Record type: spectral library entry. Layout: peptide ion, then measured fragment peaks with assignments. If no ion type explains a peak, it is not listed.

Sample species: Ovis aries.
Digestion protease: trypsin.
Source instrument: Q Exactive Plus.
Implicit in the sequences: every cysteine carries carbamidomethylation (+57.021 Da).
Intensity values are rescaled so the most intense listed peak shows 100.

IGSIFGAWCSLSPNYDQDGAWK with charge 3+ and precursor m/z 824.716
1) 171.1127 / 14 b2
2) 173.1284 / 17 SI-CO internal
3) 184.1080 / 9 PN-CO internal
4) 201.1232 / 10 SI internal
5) 212.1029 / 40 PN internal
6) 240.1342 / 30 b3-H2O
7) 258.1457 / 24 b3
8) 315.1451 / 10 GAW internal
9) 333.1921 / 33 y2
10) 347.1173 / 11 WC internal
11) 353.2183 / 10 b4-H2O
12) 375.1661 / 11 PNY internal
13) 387.2028 / 15 y3-NH3
14) 405.2131 / 9 GSIF internal
15) 461.2508 / 51 y4
16) 490.1934 / 19 PNYD internal
17) 576.2780 / 26 y5
18) 597.2648 / 30 y10^2
19) 618.2546 / 10 PNYDQ internal
20) 628.3448 / 16 b7-H2O
21) 646.3557 / 13 b7
22) 687.3100 / 25 y6-NH3
23) 704.3354 / 33 y6
24) 733.2775 / 18 PNYDQD internal
25) 819.3629 / 47 y7
26) 982.4256 / 49 y8
27) 1061.4835 / 14 b10-H2O
28) 1096.4691 / 42 y9
29) 1175.5143 / 10 y10-H2O
30) 1176.5029 / 14 y10-NH3
31) 1193.5225 / 100 y10
32) 1280.5553 / 39 y11
Estimated confidence: very strong

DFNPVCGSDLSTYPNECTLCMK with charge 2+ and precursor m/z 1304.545
1) 197.1283 / 6 PV internal
2) 212.1027 / 5 NP internal
3) 235.1074 / 14 a2
4) 263.1022 / 9 b2
5) 278.1532 / 4 y2
6) 311.1714 / 6 NPV internal
7) 341.1454 / 7 PNE internal
8) 357.1590 / 13 PVC internal
9) 377.1454 / 16 b3
10) 420.1187 / 11 CGSD internal
11) 438.1840 / 19 y3
12) 474.1986 / 13 b4
13) 501.1777 / 5 PNEC internal
14) 551.2689 / 10 y4
15) 556.2391 / 5 b5-NH3
16) 573.2673 / 5 b5
17) 602.2236 / 6 PNECT internal
18) 616.2394 / 19 PVCGSD internal
19) 652.3162 / 10 y5
20) 715.3085 / 6 PNECTL internal
21) 812.3456 / 17 y6
22) 941.3875 / 8 y7
23) 1055.4320 / 5 y8
24) 1134.4734 / 5 y9-H2O
25) 1135.4645 / 7 y9-NH3
26) 1152.4849 / 100 y9
27) 1315.5482 / 24 y10
28) 1416.5959 / 14 y11
29) 1503.6283 / 24 y12
30) 1616.7144 / 9 y13
31) 1731.7416 / 6 y14
32) 1818.7764 / 4 y15
33) 1875.7955 / 12 y16
34) 2035.8386 / 10 y17
Estimated confidence: very strong

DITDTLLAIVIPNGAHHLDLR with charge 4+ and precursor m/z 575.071
1) 175.1188 / 10 y1
2) 185.1283 / 21 LA internal
3) 185.1647 / 20 IV-CO internal
4) 187.1443 / 7 IT-CO internal
5) 201.1232 / 100 a2
6) 213.1600 / 14 IV internal
7) 215.1385 / 9 IT internal
8) 217.0813 / 9 TD internal
9) 229.1184 / 14 b2
10) 284.1967 / 13 AIV internal
11) 288.2026 / 99 y2
12) 298.2122 / 7 LLA internal
13) 300.1201 / 12 TDT-H2O internal
14) 312.1560 / 9 b3-H2O
15) 318.1276 / 13 TDT internal
16) 330.1649 / 10 b3
17) 340.1608 / 7 PNGA internal
18) 397.2802 / 7 LAIV internal
19) 431.2123 / 8 ITDT internal
20) 477.2226 / 7 PNGAH internal
21) 516.7703 / 9 y9^2
22) 528.2300 / 10 b5-H2O
23) 546.2357 / 8 b5
24) 556.2908 / 8 y10-H2O^2
25) 556.7864 / 11 y10-NH3^2
26) 565.2966 / 54 y10^2
27) 614.2823 / 7 PNGAHH internal
28) 621.8395 / 10 y11^2
29) 641.3146 / 9 b6-H2O
30) 653.3734 / 24 y5
31) 772.4097 / 7 b7
32) 790.4317 / 20 y6
33) 918.4937 / 14 y8
34) 1032.5250 / 8 y9
35) 1129.5874 / 65 y10
36) 1242.6753 / 8 y11
Estimated confidence: very strong

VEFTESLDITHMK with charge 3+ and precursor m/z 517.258
1) 110.0714 / 56 imm(H)
2) 120.0808 / 100 imm(F)
3) 129.1023 / 34 y1-H2O
4) 147.1125 / 16 y1
5) 201.1232 / 62 a2
6) 229.1179 / 36 b2
7) 415.2114 / 24 y3
8) 611.3313 / 13 y5-H2O
9) 629.3447 / 15 y5
10) 744.3710 / 36 y6
11) 944.4899 / 20 y8
12) 1073.5258 / 13 y9
Estimated confidence: very strong

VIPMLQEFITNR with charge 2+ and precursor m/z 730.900
1) 101.0711 / 18 imm(Q)
2) 120.0808 / 100 imm(F)
3) 175.1188 / 41 y1
4) 185.1650 / 36 a2
5) 201.1052 / 78 PM-CO internal
6) 213.1593 / 12 b2
7) 217.1342 / 14 ML-CO internal
8) 229.0999 / 77 PM internal
9) 242.1494 / 16 LQ internal
10) 245.1290 / 14 ML internal
11) 342.1833 / 24 IPM internal
12) 390.2089 / 19 y3
13) 503.2912 / 14 y4
14) 650.3610 / 41 y5
15) 779.3999 / 46 y6
16) 890.4404 / 16 y7-NH3
17) 907.4613 / 60 y7
18) 1020.5468 / 86 y8
19) 1151.5853 / 29 y9
20) 1248.6400 / 64 y10
Estimated confidence: very strong

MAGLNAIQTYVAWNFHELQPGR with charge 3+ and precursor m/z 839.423
1) 175.0898 / 26 a2
2) 186.0876 / 17 NA internal
3) 203.0847 / 35 b2
4) 212.1025 / 12 QT-H2O internal
5) 228.1337 / 13 LN internal
6) 230.1126 / 10 QT internal
7) 242.1499 / 17 IQ internal
8) 260.1063 / 70 b3
9) 265.1190 / 11 TY internal
10) 285.1559 / 14 GLN internal
11) 299.1707 / 24 LNA internal
12) 329.1932 / 70 y3
13) 356.1940 / 19 AGLN internal
14) 427.2284 / 11 NAIQ internal
15) 457.2527 / 21 y4
16) 470.2076 / 21 b5-NH3
17) 541.2439 / 14 b6-NH3
18) 558.2682 / 12 b6
19) 570.3362 / 32 y5
20) 699.3782 / 38 y6
21) 836.4374 / 45 y7
22) 983.5064 / 37 y8
23) 1097.5492 / 53 y9
24) 1283.6306 / 63 y10
25) 1354.6658 / 100 y11
26) 1453.7340 / 46 y12
27) 1616.8053 / 29 y13
28) 1717.8499 / 29 y14
Estimated confidence: very strong